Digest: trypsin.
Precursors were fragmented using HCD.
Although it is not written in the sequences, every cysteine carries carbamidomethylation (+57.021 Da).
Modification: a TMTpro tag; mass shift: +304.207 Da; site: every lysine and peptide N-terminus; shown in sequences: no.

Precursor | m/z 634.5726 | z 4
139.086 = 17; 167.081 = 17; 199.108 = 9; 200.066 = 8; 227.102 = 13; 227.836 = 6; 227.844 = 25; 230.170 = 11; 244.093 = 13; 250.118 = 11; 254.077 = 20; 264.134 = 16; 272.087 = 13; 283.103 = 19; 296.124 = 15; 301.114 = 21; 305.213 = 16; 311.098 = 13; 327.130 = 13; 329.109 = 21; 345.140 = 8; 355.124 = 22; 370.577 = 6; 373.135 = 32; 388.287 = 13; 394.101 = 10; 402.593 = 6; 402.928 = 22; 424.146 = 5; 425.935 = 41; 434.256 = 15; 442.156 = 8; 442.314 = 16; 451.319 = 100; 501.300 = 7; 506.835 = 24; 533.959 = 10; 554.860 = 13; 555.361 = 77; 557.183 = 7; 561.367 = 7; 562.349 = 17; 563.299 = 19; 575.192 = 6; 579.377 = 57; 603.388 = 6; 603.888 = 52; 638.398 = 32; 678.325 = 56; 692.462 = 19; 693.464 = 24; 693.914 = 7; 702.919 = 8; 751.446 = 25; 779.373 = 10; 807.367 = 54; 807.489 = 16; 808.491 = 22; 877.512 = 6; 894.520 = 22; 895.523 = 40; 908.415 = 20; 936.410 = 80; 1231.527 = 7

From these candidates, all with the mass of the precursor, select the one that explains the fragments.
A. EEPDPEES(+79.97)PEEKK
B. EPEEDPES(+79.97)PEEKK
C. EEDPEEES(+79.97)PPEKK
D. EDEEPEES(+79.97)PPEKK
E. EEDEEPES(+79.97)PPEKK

EEDEEPES(+79.97)PPEKK (E).

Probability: 0.99
Explained peaks: 199.108 is internal EP-CO; 227.102 is internal EP; 305.213 is cleaved tag; 370.577 is y4³⁺; 394.101 is internal PES(+79.97); 402.928 is y5³⁺; 434.256 is b1; 442.314 is y2²⁺; 451.319 is y1; 506.835 is y3²⁺; 533.959 is y8³⁺; 555.361 is y4²⁺; 562.349 is internal EK; 563.299 is b2; 603.888 is y5²⁺; 638.398 is y6-H3PO4²⁺; 678.325 is b3; 702.919 is y7-H3PO4²⁺; 751.446 is y8-H3PO4²⁺; 779.373 is a4; 807.367 is b4; 908.415 is a5; 936.410 is b5; 1231.527 is b8-H3PO4